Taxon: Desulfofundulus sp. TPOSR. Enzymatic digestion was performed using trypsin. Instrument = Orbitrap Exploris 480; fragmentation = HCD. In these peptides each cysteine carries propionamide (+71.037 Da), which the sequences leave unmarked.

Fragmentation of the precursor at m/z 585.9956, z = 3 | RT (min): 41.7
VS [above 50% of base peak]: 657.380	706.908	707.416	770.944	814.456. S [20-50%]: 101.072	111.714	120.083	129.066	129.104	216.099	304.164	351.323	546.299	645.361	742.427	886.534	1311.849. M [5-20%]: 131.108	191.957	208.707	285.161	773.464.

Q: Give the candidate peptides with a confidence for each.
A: GASGAVGQEILKVLEER
Certainty: 0.99

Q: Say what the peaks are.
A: a2 (101.072) | b2 (129.066) | b3 (216.099) | y2 (304.164) | y4 (546.299) | y5 (645.361) | y11 2+ (657.380) | y12 2+ (706.908) | y12 2+ iso1 (707.416) | y13 2+ (742.427) | y14 2+ (770.944) | y6 (773.464) | y15 2+ (814.456) | y7 (886.534)

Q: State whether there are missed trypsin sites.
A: Count: 1. Location: after K12.

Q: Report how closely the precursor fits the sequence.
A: Expected m/z 585.9915; deviation +7.0 ppm.